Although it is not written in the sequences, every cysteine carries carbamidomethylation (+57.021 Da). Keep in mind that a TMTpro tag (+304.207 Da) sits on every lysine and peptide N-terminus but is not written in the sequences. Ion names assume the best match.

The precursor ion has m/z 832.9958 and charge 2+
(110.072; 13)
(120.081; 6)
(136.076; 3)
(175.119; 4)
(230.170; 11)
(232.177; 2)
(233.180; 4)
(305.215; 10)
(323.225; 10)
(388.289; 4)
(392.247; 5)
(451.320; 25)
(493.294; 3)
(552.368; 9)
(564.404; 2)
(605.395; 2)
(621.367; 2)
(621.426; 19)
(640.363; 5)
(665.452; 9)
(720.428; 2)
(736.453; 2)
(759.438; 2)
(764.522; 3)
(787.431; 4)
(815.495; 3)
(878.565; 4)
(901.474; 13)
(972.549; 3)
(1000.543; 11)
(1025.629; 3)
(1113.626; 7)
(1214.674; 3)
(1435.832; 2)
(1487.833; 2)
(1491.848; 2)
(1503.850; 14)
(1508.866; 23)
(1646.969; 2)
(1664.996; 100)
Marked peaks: 451.320: y1+, 552.368: y2+, 665.452: y3+, 764.522: y4+, 878.565: y5+, 1025.629: y6+, 392.247: b1+, 493.294: b2+, 640.363: b3+, 787.431: b4+, 901.474: b5+, 1000.543: b6+, 1113.626: b7+, 1214.674: b8+, 759.438: a4+, 972.549: a6+, 1664.996: parent+, 120.081: F immonium, 305.215: intact tag
Candidate: STFFNVLTK
Estimated confidence: 99%
Modified residues: only the fixed ones
Molecular formula: C66[13C]14H127N13[15N]4O20
Explained intensity: 63%
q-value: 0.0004
Neutral mass: 1663.977 Da
Order not fixed by the main ion series: none

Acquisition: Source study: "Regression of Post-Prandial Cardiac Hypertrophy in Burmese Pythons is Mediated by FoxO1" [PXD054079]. Sampled organism(s): Python bivittatus. Conditions of this sample: material: heart ventricle tissue; mixed: pooled feeding timepoints (TMT multiplex). The sample was digested using trypsin. Which instrument? Q Exactive HF-X. Processing: isotope clusters collapsed and converted to charge 1; other peaks left as measured.